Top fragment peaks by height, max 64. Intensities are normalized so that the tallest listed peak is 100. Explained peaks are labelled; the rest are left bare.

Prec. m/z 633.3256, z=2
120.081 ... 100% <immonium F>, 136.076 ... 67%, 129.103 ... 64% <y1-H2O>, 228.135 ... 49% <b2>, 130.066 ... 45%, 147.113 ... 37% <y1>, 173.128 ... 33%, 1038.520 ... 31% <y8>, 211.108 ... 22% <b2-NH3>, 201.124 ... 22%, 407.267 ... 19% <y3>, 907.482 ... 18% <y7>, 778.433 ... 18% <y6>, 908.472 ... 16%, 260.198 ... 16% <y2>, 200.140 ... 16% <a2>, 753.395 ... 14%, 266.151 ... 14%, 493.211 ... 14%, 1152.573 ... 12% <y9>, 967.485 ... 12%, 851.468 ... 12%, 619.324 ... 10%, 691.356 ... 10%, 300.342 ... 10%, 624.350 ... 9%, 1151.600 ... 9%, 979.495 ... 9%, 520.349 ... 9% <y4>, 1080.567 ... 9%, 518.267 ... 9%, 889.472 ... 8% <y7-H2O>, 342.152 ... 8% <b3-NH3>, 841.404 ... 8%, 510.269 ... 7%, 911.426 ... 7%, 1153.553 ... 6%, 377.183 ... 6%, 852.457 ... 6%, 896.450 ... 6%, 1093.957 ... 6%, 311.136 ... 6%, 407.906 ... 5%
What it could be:
#1 LNMEEEIFLK (firm, 99%)
Calculated monoisotopic mass: 1264.6373 Da
Mass error: -0.5 ppm
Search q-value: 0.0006
Protein match: U6 snRNA-associated Sm-like protein LSm3, putative (PF3D7_0819900, C0H4W2)
Location: 16-25
Organism: Plasmodium falciparum
Order not fixed by the main ion series: none

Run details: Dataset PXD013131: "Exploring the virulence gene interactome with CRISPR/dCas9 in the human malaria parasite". This one is from Plasmodium falciparum 3D7. Conditions of this sample: strain: 3D7. Digest: trypsin. Instrument = Q Exactive HF-X; fragmentation = HCD.